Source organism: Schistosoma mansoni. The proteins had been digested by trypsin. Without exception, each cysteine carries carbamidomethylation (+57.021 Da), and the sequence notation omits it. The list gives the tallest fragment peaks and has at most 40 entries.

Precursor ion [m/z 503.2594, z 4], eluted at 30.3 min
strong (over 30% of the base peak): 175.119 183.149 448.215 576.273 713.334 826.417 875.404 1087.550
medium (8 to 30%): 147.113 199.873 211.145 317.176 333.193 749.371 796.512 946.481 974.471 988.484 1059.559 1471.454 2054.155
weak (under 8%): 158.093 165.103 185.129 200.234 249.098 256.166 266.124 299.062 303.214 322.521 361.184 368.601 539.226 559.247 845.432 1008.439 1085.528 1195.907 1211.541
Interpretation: PIEQRPYSNVIHQSGER
Certainty: very high
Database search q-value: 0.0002
Neutral mass: 2009.008 Da
Residues the ladder does not order: P1-I2, E3-N9, G15-E16
Fragment annotation: 158.093 is y1-NH3; 175.119 is y1; 183.149 is a2; 211.145 is b2; 266.124 is int HQ; 361.184 is y3; 448.215 is y4; 559.247 is y5-NH3; 576.273 is y5; 713.334 is y6; 826.417 is y7; 1085.528 is b9